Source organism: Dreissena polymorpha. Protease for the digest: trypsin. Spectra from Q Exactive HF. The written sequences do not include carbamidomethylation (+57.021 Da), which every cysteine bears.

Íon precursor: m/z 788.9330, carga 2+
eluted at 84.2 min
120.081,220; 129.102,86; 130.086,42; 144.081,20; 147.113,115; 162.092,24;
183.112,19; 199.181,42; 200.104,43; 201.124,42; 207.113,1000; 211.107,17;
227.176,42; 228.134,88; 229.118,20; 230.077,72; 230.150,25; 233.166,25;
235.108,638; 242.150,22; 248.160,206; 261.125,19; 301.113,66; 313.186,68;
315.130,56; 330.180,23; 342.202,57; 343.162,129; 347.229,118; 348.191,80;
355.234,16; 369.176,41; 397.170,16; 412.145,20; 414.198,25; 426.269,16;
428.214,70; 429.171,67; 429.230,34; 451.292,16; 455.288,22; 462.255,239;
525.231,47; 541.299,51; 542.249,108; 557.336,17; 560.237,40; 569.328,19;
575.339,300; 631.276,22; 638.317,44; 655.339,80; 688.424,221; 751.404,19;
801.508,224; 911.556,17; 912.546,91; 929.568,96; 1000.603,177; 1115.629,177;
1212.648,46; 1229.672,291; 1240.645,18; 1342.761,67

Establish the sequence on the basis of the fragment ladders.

Since the precursor at m/z 788.9330 has charge 2+, its neutral mass is 1575.851 Da.

y-ion series, C-terminus onward, starting at 19.018 (water plus a proton):
y1 147.113: +128.095 = K
y2 248.160: +101.047 = T
y3 347.229: +99.069 = V
y4 462.255: +115.026 = D
y5 575.339: +113.084 = L/I
y6 688.424: +113.085 = L/I
y7 801.508: +113.084 = L/I
y8 929.568: +128.060 = Q
y9 1000.603: +71.035 = A
y11 1229.672: +229.069 = possibly D + N (order not shown)
y12 1342.761: +113.089 = L/I
MH+ exceeds the last y ion by 234.10, corresponding to possibly A + Y, or F + S, or H + P (order not shown)

b ladder, starting at 1.007 for a proton, read from the N-terminus:
b2 235.108: +234.101 = possibly A + Y, or F + S, or H + P (order not shown)
b3 348.191: +113.083 = L/I

Reading, N- to C-terminus: [gap 234.101]L[gap 229.069]AQLLLDVTK (unresolved stretches are given as masses). L is written for L/I.

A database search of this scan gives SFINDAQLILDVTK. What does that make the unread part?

234.101 = SF (calculated 234.100)
229.069 = ND (calculated 229.070)
The peptide's calculated mass is 1575.851 Da.

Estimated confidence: 0.99
Labelled peaks:
  120.081 imm F
  129.102 y1-H2O
  130.086 y1-NH3
  147.113 y1
  183.112 int. VT-H2O
  199.181 int. LI-CO
  200.104 int. AQ
  201.124 int. VT
  207.113 a2
  227.176 int. LI
  228.134 int. IN
  229.118 int. LD
  230.077 int. ND
  230.150 y2-H2O
  235.108 b2
  242.150 int. QL
  248.160 y2
  301.113 int. NDA
  313.186 int. AQL
  315.130 int. DAQ
  330.180 b3-H2O
  342.202 int. ILD
  343.162 int. IND
  347.229 y3
  348.191 b3
  355.234 int. QLI
  414.198 int. INDA
  426.269 int. AQLI
  428.214 int. DAQL
  429.171 int. NDAQ
  455.288 int. LILD
  462.255 y4
  560.237 b5-NH3
  575.339 y5
  631.276 b6-NH3
  688.424 y6
  801.508 y7
  911.556 y8-H2O
  912.546 y8-NH3
  929.568 y8
  1000.603 y9
  1229.672 y11
  1342.761 y12